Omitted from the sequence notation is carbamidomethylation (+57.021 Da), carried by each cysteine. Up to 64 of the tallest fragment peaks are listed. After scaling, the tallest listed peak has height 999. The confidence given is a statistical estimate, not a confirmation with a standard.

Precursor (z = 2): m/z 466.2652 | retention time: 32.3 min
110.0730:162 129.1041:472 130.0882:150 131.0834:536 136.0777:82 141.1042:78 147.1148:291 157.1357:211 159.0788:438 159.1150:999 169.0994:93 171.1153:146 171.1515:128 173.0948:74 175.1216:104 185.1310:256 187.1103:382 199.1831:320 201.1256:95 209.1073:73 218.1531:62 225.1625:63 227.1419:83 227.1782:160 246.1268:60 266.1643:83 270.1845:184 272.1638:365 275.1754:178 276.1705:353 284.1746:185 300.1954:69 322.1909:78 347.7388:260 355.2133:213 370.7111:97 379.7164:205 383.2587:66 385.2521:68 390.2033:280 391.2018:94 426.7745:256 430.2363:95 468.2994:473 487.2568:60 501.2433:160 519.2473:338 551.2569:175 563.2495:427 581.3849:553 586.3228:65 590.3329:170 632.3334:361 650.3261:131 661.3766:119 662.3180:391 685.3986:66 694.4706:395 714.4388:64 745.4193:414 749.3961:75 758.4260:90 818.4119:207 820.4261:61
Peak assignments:
| m/z | ion |
|---|---|
| 147.1148 | y1 |
| 218.1531 | y2 |
| 275.1754 | y3 |
| 390.2033 | y4 |
| 519.2473 | y5 |
| 632.3334 | y6 |
| 745.4193 | y7 |
| 187.1103 | b2 |
| 300.1954 | b3 |
| 129.1041 | y1-18 |
| 130.0882 | y1-17 |
| 201.1256 | y2-17 |
| 169.0994 | b2-18 |
| 159.1150 | a2 |
Putative peptide: SVIIEN[Deamidated]GAK
Estimated probability: 0.99
Not ruled out: none
Molecular formula: C40H70N10O15
Calculated monoisotopic mass: 930.5022 Da
Precursor error: +14.6 ppm
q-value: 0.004
Precursor neutral mass: 930.516 Da
Order taken from the database: S1-V2

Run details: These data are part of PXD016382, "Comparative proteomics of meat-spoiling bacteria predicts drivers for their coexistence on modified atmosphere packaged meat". The sample: material: bacterial cells; medium: meat simulation medium; time: exponential growth phase. The peptides result from digestion with trypsin. Fragment spectra were generated by HCD and measured on Q Exactive HF-X.